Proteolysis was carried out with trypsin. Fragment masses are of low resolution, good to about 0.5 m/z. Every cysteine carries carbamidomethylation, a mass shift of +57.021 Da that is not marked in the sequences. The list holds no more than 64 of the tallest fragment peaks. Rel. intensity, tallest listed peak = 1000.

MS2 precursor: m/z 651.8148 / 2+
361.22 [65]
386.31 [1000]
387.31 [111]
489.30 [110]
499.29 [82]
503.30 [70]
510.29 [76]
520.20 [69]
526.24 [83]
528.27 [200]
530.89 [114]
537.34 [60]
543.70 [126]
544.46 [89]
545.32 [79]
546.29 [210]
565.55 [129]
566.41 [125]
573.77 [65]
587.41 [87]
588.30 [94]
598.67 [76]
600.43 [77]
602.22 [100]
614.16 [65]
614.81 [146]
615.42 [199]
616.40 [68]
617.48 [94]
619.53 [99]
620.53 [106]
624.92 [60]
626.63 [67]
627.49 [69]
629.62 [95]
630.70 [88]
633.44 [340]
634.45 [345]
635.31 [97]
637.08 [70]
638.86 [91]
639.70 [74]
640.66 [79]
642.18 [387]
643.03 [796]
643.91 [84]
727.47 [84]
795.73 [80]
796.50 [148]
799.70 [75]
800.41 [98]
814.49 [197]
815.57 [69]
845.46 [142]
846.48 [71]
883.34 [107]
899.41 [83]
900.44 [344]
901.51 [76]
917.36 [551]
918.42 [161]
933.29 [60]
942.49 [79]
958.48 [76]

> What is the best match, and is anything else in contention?
CSLQSNNIPNR
Match confidence: 99%
Alternatives: none found

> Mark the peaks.
y3	386.31
prec-H2O²⁺	643.03
b8	917.36
b8-NH3	900.44
y7	814.49
b8+i	918.42
y7-H2O	796.50
y3+i	387.31
b4	489.30
y6	727.47
b8-H2O	899.41
y4	499.29
y8	942.49
b8-NH3+i	901.51
y7+i	815.57
b3	361.22